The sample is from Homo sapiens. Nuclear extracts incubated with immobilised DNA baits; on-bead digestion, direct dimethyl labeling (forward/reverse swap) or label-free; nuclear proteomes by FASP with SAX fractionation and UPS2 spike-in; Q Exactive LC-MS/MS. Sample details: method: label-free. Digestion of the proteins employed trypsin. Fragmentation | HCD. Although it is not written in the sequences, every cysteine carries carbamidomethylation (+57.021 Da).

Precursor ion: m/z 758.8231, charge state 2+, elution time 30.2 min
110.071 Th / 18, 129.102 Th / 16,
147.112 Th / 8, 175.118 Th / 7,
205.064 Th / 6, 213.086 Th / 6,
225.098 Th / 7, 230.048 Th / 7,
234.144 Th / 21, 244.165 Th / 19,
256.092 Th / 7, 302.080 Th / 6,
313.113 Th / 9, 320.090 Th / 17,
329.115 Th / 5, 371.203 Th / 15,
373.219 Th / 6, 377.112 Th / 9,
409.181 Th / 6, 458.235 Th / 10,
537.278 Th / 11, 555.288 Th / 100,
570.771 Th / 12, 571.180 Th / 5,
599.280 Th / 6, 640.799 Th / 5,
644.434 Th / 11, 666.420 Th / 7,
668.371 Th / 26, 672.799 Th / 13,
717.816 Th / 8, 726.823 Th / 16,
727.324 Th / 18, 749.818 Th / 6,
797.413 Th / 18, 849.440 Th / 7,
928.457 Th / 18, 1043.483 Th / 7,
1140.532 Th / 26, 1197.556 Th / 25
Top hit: GDM[+15.9949]GPDMELPSHSK
Confidence in the match: 99%
Modified residues: oxidation on M3 | Elemental formula: C61H97N17O24S2 | Theoretical neutral mass: 1515.6334 Da | Explained intensity: 86% | Taxon: Homo sapiens
Ions assigned: 110.071 imm H, 129.102 y1-H2O, 147.112 y1, 205.064 internal M[+15.9949]G, 213.086 internal PD, 225.098 internal SH, 234.144 y2, 256.092 b3-CH4SO, 302.080 b3-H2O, 313.113 b4-CH4SO, 320.090 b3, 371.203 y3, 377.112 b4, 409.181 internal PSHS, 458.235 y4, 537.278 y5-H2O, 555.288 y5, 570.771 y10 2+, 571.180 b6-H2O, 599.280 y11 2+, 640.799 y12-CH4SO 2+, 668.371 y6, 672.799 y12 2+, 726.823 p-CH4SO 2+, 727.324 p-CH4SO 2+ M+1, 749.818 p-H2O 2+, 797.413 y7, 928.457 y8, 1043.483 y9, 1140.532 y10, 1197.556 y11